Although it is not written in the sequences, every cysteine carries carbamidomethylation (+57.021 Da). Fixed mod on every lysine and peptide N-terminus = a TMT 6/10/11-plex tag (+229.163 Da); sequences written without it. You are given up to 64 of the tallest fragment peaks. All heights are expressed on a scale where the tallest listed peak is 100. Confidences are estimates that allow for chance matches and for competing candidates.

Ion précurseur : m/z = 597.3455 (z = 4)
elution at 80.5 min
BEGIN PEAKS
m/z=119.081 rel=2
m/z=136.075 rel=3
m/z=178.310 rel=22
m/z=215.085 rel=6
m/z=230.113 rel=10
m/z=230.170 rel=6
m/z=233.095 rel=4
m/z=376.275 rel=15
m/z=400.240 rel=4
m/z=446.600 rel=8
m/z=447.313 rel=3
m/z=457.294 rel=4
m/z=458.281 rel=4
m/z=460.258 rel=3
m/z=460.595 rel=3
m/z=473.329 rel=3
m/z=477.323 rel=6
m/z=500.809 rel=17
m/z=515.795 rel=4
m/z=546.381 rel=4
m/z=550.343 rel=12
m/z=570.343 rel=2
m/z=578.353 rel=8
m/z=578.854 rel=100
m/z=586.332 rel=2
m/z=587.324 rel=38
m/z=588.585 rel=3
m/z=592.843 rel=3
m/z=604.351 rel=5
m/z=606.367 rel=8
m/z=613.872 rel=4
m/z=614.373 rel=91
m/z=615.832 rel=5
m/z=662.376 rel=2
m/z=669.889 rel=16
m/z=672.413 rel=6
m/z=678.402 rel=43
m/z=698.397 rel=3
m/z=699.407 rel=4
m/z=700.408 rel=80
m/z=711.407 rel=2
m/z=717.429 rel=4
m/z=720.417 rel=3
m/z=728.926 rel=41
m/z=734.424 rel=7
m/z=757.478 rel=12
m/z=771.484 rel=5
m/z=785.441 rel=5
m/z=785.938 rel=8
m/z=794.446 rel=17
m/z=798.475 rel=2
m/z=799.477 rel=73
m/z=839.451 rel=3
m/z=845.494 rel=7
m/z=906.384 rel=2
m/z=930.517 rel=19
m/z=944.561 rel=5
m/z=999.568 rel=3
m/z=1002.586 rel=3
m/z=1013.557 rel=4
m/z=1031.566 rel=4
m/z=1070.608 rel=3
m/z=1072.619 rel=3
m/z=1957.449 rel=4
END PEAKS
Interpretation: DIELVMTQAGVSRPNAVK, 99%
Mods: only the fixed ones
Precursor error: +3.1 ppm
Explained intensity: 81%
Measured neutral mass: 2385.353 Da
Peak assignments: internal MT-H2O = 215.085, internal TQ = 230.113, intact tag = 230.170, internal MT = 233.095, y1 = 376.275, y6(2+) = 457.294, b2 = 458.281, y7(2+) = 500.809, y3 = 546.381, y8(2+) = 550.343, y9-NH3(2+) = 570.343, y9(2+) = 578.854, b3 = 587.324, prec-H2O(4+) = 592.843, y10(2+) = 614.373, y11-NH3(2+) = 669.889, a4 = 672.413, y11(2+) = 678.402, b4 = 700.408, y12-NH3(2+) = 720.417, y12(2+) = 728.926, y5 = 757.478, a5 = 771.484, y13-H2O(2+) = 785.441, y13-NH3(2+) = 785.938, y13(2+) = 794.446, b5 = 799.477, b6 = 930.517, b7-H2O = 1013.557, b7 = 1031.566
Probably co-isolated: SLSSLQVLQETK (3+, m/z 597.69): y2 = 477.323, b4 = 604.351, y3 = 606.367, y4 = 734.424, b6 = 845.494, b7 = 944.561

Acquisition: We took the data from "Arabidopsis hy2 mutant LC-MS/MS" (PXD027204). The sample is from Arabidopsis thaliana. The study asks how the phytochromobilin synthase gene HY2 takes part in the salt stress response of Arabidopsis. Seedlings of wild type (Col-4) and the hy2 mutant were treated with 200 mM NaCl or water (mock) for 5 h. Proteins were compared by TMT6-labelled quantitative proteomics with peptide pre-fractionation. Sample details: strain: Col-4; material: seedlings; genotype: wild type; medium: half-strength Murashige and Skoog, 1% sucrose, agar; fraction: 5. Protease: trypsin. Spectra were acquired by HCD fragmentation; the instrument was Orbitrap Fusion Lumos.